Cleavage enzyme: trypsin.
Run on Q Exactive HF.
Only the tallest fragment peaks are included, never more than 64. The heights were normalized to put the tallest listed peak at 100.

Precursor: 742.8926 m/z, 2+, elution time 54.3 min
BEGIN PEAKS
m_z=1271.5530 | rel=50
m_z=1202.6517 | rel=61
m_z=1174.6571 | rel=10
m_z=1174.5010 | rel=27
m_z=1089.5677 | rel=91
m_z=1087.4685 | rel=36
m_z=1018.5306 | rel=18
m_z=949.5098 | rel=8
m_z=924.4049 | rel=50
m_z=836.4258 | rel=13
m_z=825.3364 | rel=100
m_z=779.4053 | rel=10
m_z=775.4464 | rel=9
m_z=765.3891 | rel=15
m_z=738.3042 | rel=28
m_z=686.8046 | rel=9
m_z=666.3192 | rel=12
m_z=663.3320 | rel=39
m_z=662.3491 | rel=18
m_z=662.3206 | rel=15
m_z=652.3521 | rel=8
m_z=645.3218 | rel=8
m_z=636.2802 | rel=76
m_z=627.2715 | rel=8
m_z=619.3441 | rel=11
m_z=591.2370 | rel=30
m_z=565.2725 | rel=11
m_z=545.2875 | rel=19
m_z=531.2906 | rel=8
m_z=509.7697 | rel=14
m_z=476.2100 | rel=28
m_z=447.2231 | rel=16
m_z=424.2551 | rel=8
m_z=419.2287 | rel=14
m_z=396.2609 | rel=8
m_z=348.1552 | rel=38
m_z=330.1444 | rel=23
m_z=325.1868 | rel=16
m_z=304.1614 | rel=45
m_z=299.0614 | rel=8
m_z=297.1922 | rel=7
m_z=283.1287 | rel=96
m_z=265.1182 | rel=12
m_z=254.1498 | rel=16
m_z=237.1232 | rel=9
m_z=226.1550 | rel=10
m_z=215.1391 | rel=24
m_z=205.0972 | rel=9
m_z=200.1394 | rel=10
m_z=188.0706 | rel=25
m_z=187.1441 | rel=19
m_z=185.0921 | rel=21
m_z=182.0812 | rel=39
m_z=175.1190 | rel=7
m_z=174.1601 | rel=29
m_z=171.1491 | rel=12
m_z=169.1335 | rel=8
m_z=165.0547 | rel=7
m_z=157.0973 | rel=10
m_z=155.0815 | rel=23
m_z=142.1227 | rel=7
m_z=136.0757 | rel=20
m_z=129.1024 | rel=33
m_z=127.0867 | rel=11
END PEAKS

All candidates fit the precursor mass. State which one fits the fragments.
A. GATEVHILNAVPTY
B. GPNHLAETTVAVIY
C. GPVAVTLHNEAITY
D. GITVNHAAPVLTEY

Chosen: C (GPVAVTLHNEAITY). Totals of matched b and y ions: 4 for A, 3 for B, 13 for C and 3 for D.

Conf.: 0.99
Ion assignments: 127.0867 a2, 136.0757 Imm-Y, 155.0815 b2, 182.0812 y1, 226.1550 a3, 254.1498 b3, 265.1182 y2-H2O, 283.1287 y2, 297.1922 a4, 325.1868 b4, 396.2609 a5, 424.2551 b5, 509.7697 b10++, 545.2875 b11++, 652.3521 b13++, 775.4464 b8, 1018.5306 b10, 1089.5677 b11, 1174.6571 a12, 1202.6517 b12